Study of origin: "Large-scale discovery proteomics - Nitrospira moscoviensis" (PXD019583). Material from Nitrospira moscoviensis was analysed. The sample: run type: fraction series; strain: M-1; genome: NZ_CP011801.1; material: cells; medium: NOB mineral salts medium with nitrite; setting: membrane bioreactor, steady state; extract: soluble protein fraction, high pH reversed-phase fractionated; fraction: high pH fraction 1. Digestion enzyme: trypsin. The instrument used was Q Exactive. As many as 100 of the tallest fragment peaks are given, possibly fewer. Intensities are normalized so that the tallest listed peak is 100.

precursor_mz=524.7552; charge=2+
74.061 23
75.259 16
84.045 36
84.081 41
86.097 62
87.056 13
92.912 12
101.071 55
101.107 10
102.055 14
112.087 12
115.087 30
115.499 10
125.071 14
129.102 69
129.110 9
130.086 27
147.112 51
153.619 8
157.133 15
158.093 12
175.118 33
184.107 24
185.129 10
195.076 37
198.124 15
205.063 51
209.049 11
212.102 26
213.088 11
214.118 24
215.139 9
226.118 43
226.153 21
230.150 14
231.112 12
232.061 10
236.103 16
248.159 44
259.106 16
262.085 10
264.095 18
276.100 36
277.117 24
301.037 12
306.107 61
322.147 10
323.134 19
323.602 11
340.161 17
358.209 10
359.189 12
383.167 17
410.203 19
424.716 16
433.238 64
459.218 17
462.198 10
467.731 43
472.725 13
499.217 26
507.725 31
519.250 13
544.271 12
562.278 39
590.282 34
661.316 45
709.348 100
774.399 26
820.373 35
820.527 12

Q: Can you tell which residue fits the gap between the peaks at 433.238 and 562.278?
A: A residue mass of 129.043, that of glutamate (E), matches the observed gap of 129.040.

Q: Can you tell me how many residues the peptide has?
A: Number of residues: 9.

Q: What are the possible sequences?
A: NPQFEGQTK (confidence 99%)

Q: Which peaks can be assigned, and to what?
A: 74.06 [Imm-T] | 84.05 [Imm-E-18] | 84.08 [Imm-K-17] | 87.06 [a1] | 101.07 [Imm-Q] | 101.11 [Imm-K] | 102.06 [Imm-E] | 129.10 [y1-18] | 130.09 [y1-17] | 147.11 [y1] | 184.11 [a2] | 195.08 [b2-17] | 212.10 [b2] | 230.15 [y2-18] | 248.16 [y2] | 322.15 [b3-18] | 323.13 [b3-17] | 340.16 [b3] | 358.21 [y3-18] | 359.19 [y3-17] | 410.20 [y7-18^2] | 433.24 [y4] | 459.22 [y8-17^2] | 462.20 [int(QFEG)] | 467.73 [y8^2] | 544.27 [y5-18] | 562.28 [y5] | 709.35 [y6] | 820.37 [y7-17]